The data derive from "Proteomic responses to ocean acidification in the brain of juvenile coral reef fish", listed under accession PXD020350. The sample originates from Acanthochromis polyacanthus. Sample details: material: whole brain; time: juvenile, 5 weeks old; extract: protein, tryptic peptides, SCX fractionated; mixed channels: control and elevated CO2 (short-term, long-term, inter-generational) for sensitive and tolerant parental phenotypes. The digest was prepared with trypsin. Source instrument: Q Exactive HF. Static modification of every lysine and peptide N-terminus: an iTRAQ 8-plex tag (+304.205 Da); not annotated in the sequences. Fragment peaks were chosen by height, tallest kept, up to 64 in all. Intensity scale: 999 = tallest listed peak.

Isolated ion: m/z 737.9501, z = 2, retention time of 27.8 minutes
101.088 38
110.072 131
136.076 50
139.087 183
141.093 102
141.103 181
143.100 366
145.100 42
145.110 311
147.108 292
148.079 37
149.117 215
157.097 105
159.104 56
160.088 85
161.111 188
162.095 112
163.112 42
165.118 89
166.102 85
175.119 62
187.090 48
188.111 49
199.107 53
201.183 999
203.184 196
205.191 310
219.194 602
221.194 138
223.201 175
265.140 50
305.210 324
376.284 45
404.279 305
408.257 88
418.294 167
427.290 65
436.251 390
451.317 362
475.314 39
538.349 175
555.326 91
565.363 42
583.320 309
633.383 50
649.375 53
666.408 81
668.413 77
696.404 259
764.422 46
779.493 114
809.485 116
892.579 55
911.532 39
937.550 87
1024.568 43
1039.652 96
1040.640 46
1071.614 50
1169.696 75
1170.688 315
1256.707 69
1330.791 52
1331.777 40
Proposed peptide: MFILQSK - 99%
Elemental formula: C54[13C]14H115N15[15N]2O16S; Calculated monoisotopic mass: 1473.8839 Da; Mass error: +1.2 ppm; Share of listed intensity explained: 28%; Bonds covered: 6 of 6
Interpreted peaks: whole tag 305.210, a1 408.257, b1 436.251, y1 451.317, y2 538.349, a2 555.326, b2 583.320, y3-NH3 649.375, y3 666.408, a3 668.413, b3 696.404, y4 779.493, b4 809.485, y5 892.579, b5 937.550, b6 1024.568, y6 1039.652